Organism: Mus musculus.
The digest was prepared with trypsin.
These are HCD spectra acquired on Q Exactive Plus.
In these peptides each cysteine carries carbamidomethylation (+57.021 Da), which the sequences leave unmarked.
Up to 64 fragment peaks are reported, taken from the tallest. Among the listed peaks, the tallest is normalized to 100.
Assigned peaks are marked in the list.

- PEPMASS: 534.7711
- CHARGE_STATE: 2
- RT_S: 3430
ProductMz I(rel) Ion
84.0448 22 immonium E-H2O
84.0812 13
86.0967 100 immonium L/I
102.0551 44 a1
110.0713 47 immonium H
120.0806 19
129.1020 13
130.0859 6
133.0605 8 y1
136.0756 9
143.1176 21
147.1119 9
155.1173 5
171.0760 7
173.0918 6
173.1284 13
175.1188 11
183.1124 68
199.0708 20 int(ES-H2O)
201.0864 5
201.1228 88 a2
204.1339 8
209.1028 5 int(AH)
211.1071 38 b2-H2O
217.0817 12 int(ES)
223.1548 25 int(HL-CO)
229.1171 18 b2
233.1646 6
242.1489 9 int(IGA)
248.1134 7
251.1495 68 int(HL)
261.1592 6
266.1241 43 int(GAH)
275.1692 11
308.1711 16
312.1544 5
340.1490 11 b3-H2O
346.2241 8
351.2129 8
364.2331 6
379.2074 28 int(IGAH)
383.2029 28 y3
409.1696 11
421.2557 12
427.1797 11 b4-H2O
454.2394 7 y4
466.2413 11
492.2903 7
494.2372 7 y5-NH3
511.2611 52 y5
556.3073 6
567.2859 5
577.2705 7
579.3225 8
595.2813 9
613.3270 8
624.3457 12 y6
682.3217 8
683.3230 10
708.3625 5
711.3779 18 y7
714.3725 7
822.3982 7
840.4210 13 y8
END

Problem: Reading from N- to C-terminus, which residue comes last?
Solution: Asparagine, i.e. N.

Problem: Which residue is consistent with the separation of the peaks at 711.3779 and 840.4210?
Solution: The distance between the peaks is 129.0431, which fits the residue mass of glutamate (E), 129.0426.

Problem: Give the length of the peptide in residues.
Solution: Residue count: 10.

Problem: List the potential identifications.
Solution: {"EVESIGAHLN": "99%"}

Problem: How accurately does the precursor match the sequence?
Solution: The expected m/z is 534.7696, making the error +2.7 ppm.